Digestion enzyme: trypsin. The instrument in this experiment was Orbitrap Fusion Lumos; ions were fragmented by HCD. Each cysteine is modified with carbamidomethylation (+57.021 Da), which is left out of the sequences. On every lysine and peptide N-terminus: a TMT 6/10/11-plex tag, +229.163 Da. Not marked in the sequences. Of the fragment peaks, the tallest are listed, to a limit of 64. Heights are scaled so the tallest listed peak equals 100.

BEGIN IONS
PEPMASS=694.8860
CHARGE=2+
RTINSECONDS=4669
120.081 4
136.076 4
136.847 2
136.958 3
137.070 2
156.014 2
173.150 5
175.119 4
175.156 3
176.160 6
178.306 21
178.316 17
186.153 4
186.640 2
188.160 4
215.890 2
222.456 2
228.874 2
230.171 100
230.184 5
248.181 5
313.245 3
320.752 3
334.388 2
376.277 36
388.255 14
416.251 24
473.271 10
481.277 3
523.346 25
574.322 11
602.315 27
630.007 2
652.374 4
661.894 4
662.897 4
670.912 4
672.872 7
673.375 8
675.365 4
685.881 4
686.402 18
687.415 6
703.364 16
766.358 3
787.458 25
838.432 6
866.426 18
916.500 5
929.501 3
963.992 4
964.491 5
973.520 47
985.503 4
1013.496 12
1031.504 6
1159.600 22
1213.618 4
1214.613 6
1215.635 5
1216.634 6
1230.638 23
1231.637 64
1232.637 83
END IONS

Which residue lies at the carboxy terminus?
Lysine [K].

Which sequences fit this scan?
WGETYFK
Reliability: almost certain

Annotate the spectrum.
120.081 = imm(F), 136.076 = imm(Y), 230.171 = tag ion, 376.277 = y_1, 388.255 = a_1, 416.251 = b_1, 473.271 = b_2, 523.346 = y_2, 574.322 = a_3, 602.315 = b_3, 675.365 = a_4, 685.881 = prec-H2O++, 703.364 = b_4, 787.458 = y_4, 838.432 = a_5, 866.426 = b_5, 916.500 = y_5, 973.520 = y_6, 985.503 = a_6, 1013.496 = b_6

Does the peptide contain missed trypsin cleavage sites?
No missed cleavages.

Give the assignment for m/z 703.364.
What appears at m/z 703.364 is b_4, namely the first 4 residues (WGET), charge 1+.